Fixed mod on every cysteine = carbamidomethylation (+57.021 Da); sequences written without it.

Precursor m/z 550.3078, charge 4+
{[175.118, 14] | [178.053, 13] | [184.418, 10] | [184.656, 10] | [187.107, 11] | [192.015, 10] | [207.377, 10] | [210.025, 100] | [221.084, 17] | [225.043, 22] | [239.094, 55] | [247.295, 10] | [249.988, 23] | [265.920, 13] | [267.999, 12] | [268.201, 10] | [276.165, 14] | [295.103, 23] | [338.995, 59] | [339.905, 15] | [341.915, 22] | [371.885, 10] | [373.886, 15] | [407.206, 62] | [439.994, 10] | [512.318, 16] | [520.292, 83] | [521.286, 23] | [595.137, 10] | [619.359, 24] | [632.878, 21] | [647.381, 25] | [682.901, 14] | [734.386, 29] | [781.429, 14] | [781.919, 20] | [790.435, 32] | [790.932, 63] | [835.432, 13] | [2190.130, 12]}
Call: RLLEPQLRSQAATDVLMTR
Reliability: high, 90%
Mods: none; Chemical formula: C93H164N30O29S; Precursor error: +0.9 ppm; Bonds covered: 8 of 18; Order not shown by the fragments: R1-E4, P5-A12
What each peak is:
175.118	y1
276.165	y2
407.206	y3
520.292	y4
619.359	y5
734.386	y6
835.432	y7
512.318	b4
790.435	b14^2
781.429	b14-H2O^2
781.919	b14-NH3^2

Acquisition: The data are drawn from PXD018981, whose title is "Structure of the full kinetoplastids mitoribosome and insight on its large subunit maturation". The study's record names Leishmania tarentolae and Trypanosoma cruzi cruzi. Protein digestion was performed with trypsin. These spectra were measured on Q Exactive.